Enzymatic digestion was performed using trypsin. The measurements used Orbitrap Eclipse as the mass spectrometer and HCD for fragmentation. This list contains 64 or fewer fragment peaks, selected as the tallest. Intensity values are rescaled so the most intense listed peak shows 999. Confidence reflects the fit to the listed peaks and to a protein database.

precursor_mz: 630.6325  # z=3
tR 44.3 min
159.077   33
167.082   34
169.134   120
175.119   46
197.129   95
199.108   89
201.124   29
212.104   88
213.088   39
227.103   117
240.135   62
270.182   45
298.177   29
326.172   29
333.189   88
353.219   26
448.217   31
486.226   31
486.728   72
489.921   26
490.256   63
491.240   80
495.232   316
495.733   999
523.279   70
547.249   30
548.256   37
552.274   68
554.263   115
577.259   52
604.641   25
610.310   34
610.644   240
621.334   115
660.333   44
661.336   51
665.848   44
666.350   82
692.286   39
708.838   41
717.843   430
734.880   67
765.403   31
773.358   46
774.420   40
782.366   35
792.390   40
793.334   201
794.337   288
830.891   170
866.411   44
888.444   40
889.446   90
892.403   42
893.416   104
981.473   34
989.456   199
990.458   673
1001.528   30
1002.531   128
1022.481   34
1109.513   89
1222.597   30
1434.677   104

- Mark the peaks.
  b2 at 159.077, b3-H2O at 212.104, y14 3+ at 554.263, y12-H2O 2+ at 708.838, y12 2+ at 717.843, y13-H2O 2+ at 773.358, y13 2+ at 782.366, y6 at 792.390, y14 2+ at 830.891, y15 2+ at 866.411, y8 at 1022.481, y9 at 1109.513, y10 at 1222.597, y12 at 1434.677

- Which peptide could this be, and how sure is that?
  * ASAPEPDISETSDEWKK: near certain, 99%